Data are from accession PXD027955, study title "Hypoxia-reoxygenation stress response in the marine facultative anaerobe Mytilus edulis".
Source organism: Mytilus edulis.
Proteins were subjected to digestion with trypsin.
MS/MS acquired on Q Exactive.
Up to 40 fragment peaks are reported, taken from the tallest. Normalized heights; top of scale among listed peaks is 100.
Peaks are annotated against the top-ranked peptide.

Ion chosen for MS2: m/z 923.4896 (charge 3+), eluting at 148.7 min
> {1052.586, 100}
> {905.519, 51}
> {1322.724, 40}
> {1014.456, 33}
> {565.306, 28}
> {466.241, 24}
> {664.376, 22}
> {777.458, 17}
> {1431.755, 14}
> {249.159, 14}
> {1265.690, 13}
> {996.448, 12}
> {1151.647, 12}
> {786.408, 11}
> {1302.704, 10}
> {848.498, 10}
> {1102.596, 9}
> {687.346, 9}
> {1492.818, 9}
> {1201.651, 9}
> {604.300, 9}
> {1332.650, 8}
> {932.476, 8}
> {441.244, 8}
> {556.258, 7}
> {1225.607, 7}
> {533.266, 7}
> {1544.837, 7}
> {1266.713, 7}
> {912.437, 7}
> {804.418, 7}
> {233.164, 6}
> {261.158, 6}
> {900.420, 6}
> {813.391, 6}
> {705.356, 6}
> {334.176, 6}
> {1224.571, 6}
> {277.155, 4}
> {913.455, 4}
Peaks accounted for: 1102.596 y9, 1201.651 y10 +V, 1302.704 y11 +T, 1431.755 y12 +E, 1544.837 y13 +L, 261.158 b2 +FI, 813.391 b7, 900.420 b8 +S, 1014.456 b9 +N, 556.258 b10 2+ +P, 996.448 b9-H2O, 233.164 a2
Sequence: FIVHSDNSNPLLETVDDLEKEILK
Assignment confidence: 0.90
PTMs: none; Formula: C123H198N30O42; Precursor error: +6.9 ppm; Intensity explained: 22%; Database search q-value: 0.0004; Organism: Mytilus edulis; Order not fixed by the main ion series: F1-I2, V3-N7, D16-K24